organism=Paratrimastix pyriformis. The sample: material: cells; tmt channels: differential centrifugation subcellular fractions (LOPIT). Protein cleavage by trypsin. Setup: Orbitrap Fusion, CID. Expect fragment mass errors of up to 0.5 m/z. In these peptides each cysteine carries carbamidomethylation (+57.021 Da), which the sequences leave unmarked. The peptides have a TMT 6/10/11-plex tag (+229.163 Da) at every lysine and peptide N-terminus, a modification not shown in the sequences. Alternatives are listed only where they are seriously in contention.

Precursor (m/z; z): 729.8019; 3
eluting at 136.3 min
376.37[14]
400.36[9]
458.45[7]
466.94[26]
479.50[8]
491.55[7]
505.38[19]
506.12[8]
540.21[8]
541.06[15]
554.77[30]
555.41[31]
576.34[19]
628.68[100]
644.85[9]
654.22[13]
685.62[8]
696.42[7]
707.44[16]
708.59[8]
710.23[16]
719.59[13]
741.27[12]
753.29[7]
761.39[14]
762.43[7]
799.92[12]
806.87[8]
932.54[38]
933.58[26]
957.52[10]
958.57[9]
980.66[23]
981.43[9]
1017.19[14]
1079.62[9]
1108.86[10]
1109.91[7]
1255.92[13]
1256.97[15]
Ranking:
* LKVPLVFPQMSLK, probability 99%
Molecular formula: C96[13C]12H182N19[15N]3O22S
Monoisotopic mass: 2186.3833 Da
Mass error: +0.2 ppm
Bond coverage: 7 of 12
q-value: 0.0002
Source protein: DNA-directed RNA polymerase I subunit RPA49 (PAPYR_5341, A0ABQ8UHY2)
Residues: 469-481
Order taken from the database: L1-V3, P4-L5, P8-Q9, S11-L12
What each peak is: {"376.37": "y1", "400.36": "b3 2+", "466.94": "y6 2+", "505.38": "b5 2+", "540.21": "y7 2+", "554.77": "b6 2+", "576.34": "y3", "628.68": "b7 2+", "707.44": "y4", "708.59": "y4 isotope", "741.27": "b9 2+", "806.87": "b10 2+", "932.54": "y6", "933.58": "y6 isotope", "1079.62": "y7", "1108.86": "b6", "1109.91": "b6 isotope", "1255.92": "b7"}